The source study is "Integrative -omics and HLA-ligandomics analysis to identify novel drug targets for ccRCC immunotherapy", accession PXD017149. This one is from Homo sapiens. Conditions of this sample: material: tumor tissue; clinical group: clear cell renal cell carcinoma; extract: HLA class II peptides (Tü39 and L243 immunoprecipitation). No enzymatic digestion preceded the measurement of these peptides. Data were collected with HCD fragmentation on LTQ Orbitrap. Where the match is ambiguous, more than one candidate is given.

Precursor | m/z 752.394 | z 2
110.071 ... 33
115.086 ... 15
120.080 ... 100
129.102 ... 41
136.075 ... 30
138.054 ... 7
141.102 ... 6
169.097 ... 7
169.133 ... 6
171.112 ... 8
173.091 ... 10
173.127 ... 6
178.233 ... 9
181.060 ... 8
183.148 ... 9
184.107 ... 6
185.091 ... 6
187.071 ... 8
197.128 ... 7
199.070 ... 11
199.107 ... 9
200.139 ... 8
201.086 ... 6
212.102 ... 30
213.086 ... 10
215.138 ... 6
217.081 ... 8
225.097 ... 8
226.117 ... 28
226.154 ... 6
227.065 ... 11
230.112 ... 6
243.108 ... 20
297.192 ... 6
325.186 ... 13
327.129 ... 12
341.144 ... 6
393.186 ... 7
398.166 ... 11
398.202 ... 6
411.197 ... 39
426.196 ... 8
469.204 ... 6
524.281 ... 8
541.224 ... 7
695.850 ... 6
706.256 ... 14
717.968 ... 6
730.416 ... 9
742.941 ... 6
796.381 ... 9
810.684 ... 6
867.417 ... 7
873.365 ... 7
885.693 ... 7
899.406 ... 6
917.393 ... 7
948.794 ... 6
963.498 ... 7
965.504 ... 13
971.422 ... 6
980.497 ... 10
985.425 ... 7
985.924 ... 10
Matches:
  IPDNVDAALALPAHS 90%
Modified residues: none; Molecular formula: C66H106N18O22; Theoretical neutral mass: 1502.7729 Da; Bonds covered: 6 of 14; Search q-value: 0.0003; Protein: Vitronectin (VTN, P04004); Protein positions: 250-264; Organism: Homo sapiens
Fragment annotation:
- y2, 243.108
- y4, 411.197
- y5, 524.281
- y10, 965.504
- y14++, 695.850
- b8, 796.381
- b10, 980.497
- y2-H2O, 225.097
- y4-H2O, 393.186
- a2, 183.148
- internal PDN, 327.129
- internal PDNV, 426.196
- internal PDNVD, 541.224
- imm. H, 110.071